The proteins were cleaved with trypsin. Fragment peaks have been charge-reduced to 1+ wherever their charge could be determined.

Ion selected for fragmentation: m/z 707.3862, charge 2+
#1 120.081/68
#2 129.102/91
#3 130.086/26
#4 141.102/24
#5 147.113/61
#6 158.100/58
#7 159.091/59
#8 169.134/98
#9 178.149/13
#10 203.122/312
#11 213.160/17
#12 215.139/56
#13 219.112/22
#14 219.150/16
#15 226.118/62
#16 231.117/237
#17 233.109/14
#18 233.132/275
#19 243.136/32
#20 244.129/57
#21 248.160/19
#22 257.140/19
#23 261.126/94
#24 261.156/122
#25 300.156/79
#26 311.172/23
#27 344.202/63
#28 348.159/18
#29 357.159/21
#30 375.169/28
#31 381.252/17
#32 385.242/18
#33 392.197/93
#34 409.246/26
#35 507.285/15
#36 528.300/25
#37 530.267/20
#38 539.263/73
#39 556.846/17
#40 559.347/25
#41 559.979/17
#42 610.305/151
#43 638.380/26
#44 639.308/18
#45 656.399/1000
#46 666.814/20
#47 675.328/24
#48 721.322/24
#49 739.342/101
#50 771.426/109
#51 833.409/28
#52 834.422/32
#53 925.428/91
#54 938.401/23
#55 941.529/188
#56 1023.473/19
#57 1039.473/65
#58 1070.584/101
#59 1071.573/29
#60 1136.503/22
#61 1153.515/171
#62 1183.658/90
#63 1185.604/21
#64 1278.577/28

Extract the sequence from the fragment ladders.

Precursor m/z 707.3862, charge 2+, neutral mass 1412.758 Da.

We read the y series from the C-terminus, starting from water plus a proton (19.018):
y1 147.113: +128.095 = K
y2 248.160: +101.047 = T
y 559.347: +311.187 = an unresolved gap
y 656.399: +97.052 = P
y 771.426: +115.027 = D
y 941.529: +170.103 = a gap that fits A + V, or G + L/I (order open)
y 1070.584: +129.055 = E
y 1183.658: +113.074 = L/I
Beyond the last y ion, up to the whole peptide (MH+): 230.11 = a gap that fits E + T, or M + V (order open)

b ions read from the N-terminal end; the starting point is a proton (1.007):
b2 231.117: +230.110 = a gap that fits E + T, or M + V (order open)
b3 344.202: +113.085 = L/I
b 530.267: +186.065 = a gap that fits W, or A + D, or E + G (order open)

Given the precursor mass, the b ion at 530.267 and the y ion at 941.529 break bonds that are 57.02 apart: G
Given the precursor mass, the b ion at 530.267 and the y ion at 771.426 break bonds that are 113.08 apart: L/I

Partial sequence: {230.110}LEGLDP{311.187}TK. Each L may be isoleucine.

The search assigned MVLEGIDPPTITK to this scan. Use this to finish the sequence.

MV accounts for the 230.110 gap (calc. 230.109).
PTI accounts for the 311.187 gap (calc. 311.185).
The whole peptide comes to 1412.759 Da, against 1412.758 measured.

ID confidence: 99%
Peak identities: 129.102 y1-H2O | 130.086 y1-NH3 | 147.113 y1 | 203.122 a2 | 213.160 internal-VL | 215.139 internal-TI | 231.117 b2 | 243.136 internal-LE | 248.160 y2 | 300.156 internal-LEG | 344.202 b3 | 409.246 internal-PPTI | 530.267 b5 | 559.347 y5 | 638.380 y6-H2O | 656.399 y6 | 771.426 y7 | 941.529 y9 | 1070.584 y10 | 1183.658 y11